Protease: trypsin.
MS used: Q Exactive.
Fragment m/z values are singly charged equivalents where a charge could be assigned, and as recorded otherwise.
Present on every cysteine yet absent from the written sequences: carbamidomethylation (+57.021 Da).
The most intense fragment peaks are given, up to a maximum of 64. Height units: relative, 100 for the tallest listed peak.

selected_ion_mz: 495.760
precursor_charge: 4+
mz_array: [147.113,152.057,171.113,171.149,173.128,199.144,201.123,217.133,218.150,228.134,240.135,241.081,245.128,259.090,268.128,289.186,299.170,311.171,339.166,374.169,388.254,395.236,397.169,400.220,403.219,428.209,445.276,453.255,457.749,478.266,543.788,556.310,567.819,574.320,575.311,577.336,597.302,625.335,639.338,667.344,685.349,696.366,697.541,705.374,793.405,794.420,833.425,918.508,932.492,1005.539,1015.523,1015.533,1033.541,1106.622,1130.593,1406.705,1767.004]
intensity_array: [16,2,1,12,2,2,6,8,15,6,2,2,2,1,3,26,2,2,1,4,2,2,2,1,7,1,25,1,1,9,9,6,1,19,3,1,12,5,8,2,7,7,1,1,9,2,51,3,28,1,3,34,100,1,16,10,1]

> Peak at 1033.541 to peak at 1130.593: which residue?
The spacing of 97.052 matches proline (P), whose residue mass is 97.053.

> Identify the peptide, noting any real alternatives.
DLRPDVHVTPFEEGVAAK (prob. 0.99)

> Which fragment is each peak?
147.113: y_1, 171.113: int. VA, 201.123: a_2, 217.133: int. PF-CO, 218.150: y_2, 228.134: int. GVA, 241.081: int. EE-H2O, 245.128: int. PF, 259.090: int. EE, 289.186: y_3, 299.170: int. GVAA, 374.169: int. PFE, 388.254: y_4, 445.276: y_5, 457.749: b_8-H2O++, 556.310: y_6-H2O, 574.320: y_6, 597.302: b_5, 639.338: b_11++, 685.349: y_7-H2O, 696.366: b_6, 833.425: b_7, 932.492: b_8, 1015.533: b_9-H2O, 1033.541: b_9, 1130.593: b_10, 1406.705: b_12

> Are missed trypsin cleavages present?
Missed sites: 0.

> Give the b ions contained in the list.
b5, b6, b7, b8, b9, b10, b11 and b12.

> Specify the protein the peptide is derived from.
A-to-I RNA editing regulator adr-1 (adr-1, Q9U3D6), residues 237 to 254.

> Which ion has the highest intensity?
The ion at m/z 1033.541 is b_9, corresponding to the first 9 residues (DLRPDVHVT), charge 1+.